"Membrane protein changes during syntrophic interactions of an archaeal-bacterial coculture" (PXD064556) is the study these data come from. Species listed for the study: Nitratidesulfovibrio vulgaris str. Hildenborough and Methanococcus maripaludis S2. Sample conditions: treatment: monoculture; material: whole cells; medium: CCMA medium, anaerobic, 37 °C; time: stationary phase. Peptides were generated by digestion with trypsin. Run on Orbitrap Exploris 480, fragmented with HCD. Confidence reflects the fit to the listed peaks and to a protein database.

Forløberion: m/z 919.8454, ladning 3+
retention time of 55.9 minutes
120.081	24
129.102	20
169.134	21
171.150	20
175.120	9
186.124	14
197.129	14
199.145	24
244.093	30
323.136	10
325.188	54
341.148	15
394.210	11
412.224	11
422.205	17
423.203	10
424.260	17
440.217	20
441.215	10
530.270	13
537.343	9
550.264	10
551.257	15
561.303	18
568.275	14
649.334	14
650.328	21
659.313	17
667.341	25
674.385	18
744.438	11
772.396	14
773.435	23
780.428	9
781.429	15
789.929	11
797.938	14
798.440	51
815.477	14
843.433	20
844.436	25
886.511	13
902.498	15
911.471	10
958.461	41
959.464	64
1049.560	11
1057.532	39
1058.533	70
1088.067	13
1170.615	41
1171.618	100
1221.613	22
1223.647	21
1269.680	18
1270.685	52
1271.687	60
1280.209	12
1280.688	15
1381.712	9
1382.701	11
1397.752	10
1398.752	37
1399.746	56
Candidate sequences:
- VVITGIGENILKDALGDFEVISVAER | 0.65
- VVITGLGENILKDALGDFEVISVAER | 0.25
Measured neutral mass: 2756.514 Da
Labelled peaks, taking the likeliest candidate: 175.120 = y1, 561.303 = y5, 674.385 = y6, 902.498 = y8, 1049.560 = y9, 1221.613 = y11, 1088.067 = y20 2+, 1223.647 = y23 2+, 199.145 = b2, 1271.687 = y24-NH3 2+, 171.150 = a2, 120.081 = F immonium
Looks chimeric with: ENPVQVLVDALENSGPR, charge 2, m/z 918.98; its peaks: 244.093 = b2, 341.148 = b3, 440.217 = b4, 530.270 = y5, 568.275 = b5, 659.313 = y6, 667.341 = b6, 772.396 = y7, 780.428 = b7, 843.433 = y8, 958.461 = y9, 1057.532 = y10, 1170.615 = y11, 1269.680 = y12, 1397.752 = y13